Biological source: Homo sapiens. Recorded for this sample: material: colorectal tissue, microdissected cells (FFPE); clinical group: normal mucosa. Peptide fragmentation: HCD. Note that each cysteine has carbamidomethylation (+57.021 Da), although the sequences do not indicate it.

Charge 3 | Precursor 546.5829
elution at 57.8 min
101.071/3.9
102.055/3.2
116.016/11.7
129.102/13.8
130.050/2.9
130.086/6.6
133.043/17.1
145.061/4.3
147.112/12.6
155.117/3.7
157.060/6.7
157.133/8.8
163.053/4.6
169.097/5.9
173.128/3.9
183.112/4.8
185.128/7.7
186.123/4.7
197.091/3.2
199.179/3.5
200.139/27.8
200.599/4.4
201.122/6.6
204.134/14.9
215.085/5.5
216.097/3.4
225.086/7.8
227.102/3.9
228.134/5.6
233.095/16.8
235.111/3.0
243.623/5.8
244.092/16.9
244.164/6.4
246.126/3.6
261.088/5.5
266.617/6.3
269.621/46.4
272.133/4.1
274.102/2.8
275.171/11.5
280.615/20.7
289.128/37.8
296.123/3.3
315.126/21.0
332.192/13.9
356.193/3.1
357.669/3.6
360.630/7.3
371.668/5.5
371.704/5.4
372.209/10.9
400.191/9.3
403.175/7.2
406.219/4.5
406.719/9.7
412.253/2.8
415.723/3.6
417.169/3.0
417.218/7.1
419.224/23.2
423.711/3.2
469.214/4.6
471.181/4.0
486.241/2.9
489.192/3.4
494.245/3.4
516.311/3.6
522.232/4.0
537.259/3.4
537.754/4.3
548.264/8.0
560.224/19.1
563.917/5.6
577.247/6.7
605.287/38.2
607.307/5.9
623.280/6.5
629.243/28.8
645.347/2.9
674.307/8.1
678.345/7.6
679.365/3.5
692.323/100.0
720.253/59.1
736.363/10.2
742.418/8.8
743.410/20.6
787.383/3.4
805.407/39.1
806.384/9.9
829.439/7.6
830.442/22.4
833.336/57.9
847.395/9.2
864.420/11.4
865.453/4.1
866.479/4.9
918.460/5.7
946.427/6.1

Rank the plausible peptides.
RDQCCIISGESGAGK - very high

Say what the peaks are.
ion	m/z
y8+	692.323
b5+	720.253
b6+	833.336
y9+	805.407
y7+	605.287
y5+	419.224
b4++	280.615
b4+	560.224
imm C(cam)	133.043
int DQ	244.092
y2+	204.134
y4+	332.192
y1-H2O+	129.102
y1+	147.112
y3+	275.171
b3+	400.191
y8-H2O+	674.307
y6+	548.264
b5++	360.630
y1-NH3+	130.086
int IS	201.122
b7+	946.427
int IS-H2O	183.112
y2-H2O+	186.123
b3++	200.599
int SG	145.061
b2+	272.133
imm Q	101.071
int IS-CO	173.128
int SGA	216.097
imm E	102.055
b6++	417.169
int SGE	274.102

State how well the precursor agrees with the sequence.
The error is -1.7 ppm relative to the theoretical m/z of 546.5839.

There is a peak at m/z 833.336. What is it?
The ion b6+ gives the peak at m/z 833.336; it corresponds to the first 6 residues (RDQCCI), charge 1+.

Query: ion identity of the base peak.
m/z 692.323: y8+, the last 8 residues (SGESGAGK), charge 1+.

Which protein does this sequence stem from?
Unconventional myosin-VIIa (MYO7A, Q13402), residues 150 to 164; it is shared, with other genes numbering 1.